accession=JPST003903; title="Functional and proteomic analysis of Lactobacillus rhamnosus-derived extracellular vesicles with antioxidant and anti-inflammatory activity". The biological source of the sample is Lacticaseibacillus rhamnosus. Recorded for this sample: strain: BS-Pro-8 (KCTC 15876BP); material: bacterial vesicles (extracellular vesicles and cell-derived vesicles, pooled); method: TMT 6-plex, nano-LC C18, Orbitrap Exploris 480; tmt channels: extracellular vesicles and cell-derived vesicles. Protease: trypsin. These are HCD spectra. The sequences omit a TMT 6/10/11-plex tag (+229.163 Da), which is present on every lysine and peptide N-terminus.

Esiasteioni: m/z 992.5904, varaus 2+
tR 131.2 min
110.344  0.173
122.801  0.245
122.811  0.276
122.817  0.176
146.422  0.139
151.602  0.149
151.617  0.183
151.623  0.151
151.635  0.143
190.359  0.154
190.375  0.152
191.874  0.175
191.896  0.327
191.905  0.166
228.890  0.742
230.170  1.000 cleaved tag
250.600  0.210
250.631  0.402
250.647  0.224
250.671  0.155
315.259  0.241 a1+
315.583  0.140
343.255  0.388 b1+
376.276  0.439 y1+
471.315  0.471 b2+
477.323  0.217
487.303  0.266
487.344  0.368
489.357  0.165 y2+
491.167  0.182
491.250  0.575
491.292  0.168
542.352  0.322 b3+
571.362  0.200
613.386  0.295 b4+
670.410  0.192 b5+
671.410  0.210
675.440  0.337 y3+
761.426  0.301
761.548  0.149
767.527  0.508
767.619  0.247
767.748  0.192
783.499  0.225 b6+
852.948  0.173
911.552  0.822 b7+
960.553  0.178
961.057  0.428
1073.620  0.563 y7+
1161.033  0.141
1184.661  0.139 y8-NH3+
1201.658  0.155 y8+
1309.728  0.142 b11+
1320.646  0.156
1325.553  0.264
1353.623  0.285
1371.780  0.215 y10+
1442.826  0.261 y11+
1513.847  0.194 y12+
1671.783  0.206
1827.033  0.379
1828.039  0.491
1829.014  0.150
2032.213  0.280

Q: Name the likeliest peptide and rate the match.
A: IQAAGIQPATEWLK 99%

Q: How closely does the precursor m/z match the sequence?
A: Theoretical m/z = 992.5852, thus error = +5.2 ppm.

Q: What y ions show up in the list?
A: y1, y2, y3, y7, y8, y10, y11 and y12.

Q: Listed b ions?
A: b1, b2, b3, b4, b5, b6, b7 and b11.